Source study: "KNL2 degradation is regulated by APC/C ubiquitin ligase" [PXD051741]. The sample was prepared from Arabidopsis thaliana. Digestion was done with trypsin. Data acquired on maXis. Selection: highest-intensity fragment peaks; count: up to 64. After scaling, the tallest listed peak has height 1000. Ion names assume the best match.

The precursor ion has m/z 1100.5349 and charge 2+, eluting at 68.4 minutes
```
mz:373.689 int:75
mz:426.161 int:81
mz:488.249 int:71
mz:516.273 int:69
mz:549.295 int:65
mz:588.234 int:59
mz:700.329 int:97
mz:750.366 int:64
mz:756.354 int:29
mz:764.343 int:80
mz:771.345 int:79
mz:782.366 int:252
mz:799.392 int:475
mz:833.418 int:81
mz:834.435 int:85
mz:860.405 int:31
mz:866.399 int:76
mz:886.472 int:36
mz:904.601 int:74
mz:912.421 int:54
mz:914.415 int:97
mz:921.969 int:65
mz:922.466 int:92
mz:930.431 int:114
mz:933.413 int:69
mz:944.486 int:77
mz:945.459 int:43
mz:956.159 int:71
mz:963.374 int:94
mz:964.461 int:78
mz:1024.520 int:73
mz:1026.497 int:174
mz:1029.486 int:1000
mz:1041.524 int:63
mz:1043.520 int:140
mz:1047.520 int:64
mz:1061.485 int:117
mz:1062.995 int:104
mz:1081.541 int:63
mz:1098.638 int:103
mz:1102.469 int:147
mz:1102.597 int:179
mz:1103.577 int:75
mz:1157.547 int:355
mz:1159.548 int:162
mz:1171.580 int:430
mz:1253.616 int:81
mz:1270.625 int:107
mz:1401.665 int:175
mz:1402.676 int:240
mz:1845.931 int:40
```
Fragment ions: 1029.486 = y9, 1157.547 = y10 +Q, 1270.625 = y11 +I, 1401.665 = y12 +M, 700.329 = b7, 799.392 = b8 +V, 930.431 = b9 +M, 1043.520 = b10 +I, 1171.580 = b11 +Q, 914.415 = y8-H2O, 1253.616 = y11-NH3, 782.366 = b8-NH3, 912.421 = b9-H2O, 1026.497 = b10-NH3, 1402.676 = y12 iso1
Possible peptides:
1. ENISNAAVMIQPSLTTYSFN - probable
Modified residues: none | Molecular formula: C96H150N24O33S | Theoretical neutral mass: 2199.0518 Da | Backbone bonds with an ion: 5 of 19 | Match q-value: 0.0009 | Cleavage: one end was not made by the enzyme